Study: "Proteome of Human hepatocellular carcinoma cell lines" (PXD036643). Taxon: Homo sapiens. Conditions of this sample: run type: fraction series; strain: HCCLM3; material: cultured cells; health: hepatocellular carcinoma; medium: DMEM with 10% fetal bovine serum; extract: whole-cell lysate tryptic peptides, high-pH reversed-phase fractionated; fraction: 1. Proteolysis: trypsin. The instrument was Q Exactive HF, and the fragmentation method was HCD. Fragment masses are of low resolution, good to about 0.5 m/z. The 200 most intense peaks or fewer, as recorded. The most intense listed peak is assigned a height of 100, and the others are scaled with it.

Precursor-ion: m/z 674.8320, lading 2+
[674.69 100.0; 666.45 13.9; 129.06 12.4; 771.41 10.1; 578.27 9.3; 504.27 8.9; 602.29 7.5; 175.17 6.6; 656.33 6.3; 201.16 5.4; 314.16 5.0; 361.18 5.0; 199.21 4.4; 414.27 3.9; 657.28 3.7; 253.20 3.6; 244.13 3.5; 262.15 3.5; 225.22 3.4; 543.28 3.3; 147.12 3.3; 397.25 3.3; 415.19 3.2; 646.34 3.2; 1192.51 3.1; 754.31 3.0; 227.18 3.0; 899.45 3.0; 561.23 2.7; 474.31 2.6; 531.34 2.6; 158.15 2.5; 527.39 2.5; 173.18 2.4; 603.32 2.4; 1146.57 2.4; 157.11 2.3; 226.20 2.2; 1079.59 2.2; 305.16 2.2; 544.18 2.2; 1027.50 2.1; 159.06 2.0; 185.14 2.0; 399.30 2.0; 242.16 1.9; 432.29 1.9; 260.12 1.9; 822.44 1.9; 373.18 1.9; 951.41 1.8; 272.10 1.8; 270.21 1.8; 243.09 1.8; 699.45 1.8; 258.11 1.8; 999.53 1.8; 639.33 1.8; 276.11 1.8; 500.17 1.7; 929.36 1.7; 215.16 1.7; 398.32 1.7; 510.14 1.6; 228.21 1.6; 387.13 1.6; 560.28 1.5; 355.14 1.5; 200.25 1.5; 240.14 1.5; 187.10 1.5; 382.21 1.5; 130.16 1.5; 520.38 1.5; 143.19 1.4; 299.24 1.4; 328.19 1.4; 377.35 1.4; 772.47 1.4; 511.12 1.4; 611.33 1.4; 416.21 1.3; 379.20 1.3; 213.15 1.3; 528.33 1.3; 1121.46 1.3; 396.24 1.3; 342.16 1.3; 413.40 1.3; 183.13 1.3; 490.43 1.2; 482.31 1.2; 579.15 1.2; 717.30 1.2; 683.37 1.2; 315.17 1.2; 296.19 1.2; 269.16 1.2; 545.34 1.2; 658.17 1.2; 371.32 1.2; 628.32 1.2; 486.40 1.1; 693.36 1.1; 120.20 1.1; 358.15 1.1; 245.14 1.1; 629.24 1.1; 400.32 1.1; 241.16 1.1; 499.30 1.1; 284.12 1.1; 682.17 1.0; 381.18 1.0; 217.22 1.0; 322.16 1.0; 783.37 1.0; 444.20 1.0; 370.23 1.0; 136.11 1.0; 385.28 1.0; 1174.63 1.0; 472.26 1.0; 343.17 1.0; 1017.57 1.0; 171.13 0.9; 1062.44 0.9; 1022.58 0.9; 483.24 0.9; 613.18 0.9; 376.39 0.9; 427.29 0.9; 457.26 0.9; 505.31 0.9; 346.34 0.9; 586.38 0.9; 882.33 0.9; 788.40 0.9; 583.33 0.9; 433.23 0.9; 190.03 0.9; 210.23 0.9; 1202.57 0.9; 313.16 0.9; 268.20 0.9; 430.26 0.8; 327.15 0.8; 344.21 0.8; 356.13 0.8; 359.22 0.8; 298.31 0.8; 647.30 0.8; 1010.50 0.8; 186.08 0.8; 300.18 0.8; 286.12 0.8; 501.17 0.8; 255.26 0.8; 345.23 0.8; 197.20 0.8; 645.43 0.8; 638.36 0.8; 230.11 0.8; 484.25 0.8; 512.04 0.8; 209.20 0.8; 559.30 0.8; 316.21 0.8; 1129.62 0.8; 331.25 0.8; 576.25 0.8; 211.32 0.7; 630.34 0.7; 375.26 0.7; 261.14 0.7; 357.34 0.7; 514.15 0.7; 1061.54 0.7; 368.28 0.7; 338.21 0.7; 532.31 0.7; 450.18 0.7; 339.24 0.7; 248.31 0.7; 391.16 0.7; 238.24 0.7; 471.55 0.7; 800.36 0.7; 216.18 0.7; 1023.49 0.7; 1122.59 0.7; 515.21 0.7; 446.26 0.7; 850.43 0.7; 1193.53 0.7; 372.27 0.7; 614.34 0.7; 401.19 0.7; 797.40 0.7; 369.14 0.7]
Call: RLQEEDQQFR (confidence 99%)
Theoretical neutral mass: 1347.6531 Da; Precursor error: -2.7 ppm; Matched intensity: 21%; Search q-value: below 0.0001; Protein's organism: Homo sapiens; Measured neutral mass: 1347.649 Da
Matched peaks: 175.17 = y1+; 322.16 = y2+; 578.27 = y4+; 693.36 = y5+; 822.44 = y6+; 951.41 = y7+; 1079.59 = y8+; 1192.51 = y9+; 270.21 = b2+; 527.39 = b4+; 656.33 = b5+; 771.41 = b6+; 899.45 = b7+; 1027.50 = b8+; 157.11 = y1-H2O+; 305.16 = y2-NH3+; 560.28 = y4-H2O+; 561.23 = y4-NH3+; 1061.54 = y8-H2O+; 1062.44 = y8-NH3+; 253.20 = b2-NH3+; 381.18 = b3-NH3+; 638.36 = b5-H2O+; 639.33 = b5-NH3+; 754.31 = b6-NH3+; 1010.50 = b8-NH3+; 129.06 = a1+; 242.16 = a2+; 370.23 = a3+; 499.30 = a4+; 120.20 = immonium F; 579.15 = y4+ iso1; 772.47 = b6+ iso1; 1193.53 = y9+ iso1